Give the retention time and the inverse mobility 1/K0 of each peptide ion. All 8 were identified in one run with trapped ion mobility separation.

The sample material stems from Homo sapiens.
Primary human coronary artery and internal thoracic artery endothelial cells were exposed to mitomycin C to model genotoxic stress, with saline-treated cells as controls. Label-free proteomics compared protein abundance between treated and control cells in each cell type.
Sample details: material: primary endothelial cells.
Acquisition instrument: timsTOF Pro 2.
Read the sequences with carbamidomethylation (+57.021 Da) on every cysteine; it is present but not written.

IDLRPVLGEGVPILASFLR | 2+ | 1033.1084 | 63.1 min | 1.244
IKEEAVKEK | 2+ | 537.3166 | 5.8 min | 0.893
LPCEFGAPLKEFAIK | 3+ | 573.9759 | 46.8 min | 0.827
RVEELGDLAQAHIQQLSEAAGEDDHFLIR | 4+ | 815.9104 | 50.9 min | 1.074
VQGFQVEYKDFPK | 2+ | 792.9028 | 29.6 min | 1.125
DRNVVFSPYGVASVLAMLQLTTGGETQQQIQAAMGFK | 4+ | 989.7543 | 64.0 min | 1.177
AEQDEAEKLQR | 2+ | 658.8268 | 7.7 min | 0.953
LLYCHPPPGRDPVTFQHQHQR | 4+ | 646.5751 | 15.1 min | 0.924